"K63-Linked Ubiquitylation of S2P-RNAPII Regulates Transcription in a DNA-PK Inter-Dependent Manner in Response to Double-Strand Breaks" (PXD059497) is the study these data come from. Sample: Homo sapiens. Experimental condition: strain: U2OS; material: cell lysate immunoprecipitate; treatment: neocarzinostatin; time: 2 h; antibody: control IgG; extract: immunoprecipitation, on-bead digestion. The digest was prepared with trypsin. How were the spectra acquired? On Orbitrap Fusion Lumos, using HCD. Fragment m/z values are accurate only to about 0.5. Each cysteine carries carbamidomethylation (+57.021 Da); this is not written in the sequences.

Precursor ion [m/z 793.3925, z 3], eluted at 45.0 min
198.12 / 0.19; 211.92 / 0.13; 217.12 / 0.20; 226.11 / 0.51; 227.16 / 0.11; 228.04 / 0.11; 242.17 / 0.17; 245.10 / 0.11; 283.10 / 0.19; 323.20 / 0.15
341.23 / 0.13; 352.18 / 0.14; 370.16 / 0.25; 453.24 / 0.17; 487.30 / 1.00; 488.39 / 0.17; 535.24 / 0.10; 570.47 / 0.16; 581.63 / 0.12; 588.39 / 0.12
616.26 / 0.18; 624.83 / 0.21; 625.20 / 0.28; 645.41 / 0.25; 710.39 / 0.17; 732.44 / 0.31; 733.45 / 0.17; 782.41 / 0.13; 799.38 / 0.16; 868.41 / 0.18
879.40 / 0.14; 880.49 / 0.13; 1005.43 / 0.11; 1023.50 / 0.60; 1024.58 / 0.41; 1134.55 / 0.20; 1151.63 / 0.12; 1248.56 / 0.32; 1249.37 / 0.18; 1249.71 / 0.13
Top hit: NPGTTVSAASPFPQGSFSGTPGSVK
Estimated probability: 99%
Modified residues: none; Chemical formula: C104H160N28O36; Precursor error: +0.3 ppm; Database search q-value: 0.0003; Source protein: Protein AF-10 (MLLT10, P55197); Location: 337-361; Organism: Homo sapiens; Order not shown by the fragments: N1-T4, T5-A9, S10-F12, G15-S16, P21-K25
Identified fragments:
ion	m/z
y5	487.30
y6	588.39
y7	645.41
y7(2+)	323.20
y8	732.44
y9	879.40
y11	1023.50
y12	1151.63
y13	1248.56
y13(2+)	625.20
b4	370.16
b9	799.38
y12-17	1134.55
b4-18	352.18
b5-18	453.24
b8-18	710.39
b9-17	782.41
b10-18	868.41
y13-17(2+) or y13-18(2+)	616.26
y21(2+) or y11-18	1005.43
y5 13C	488.39
y8 13C	733.45
y11 13C	1024.58
y13 13C	1249.37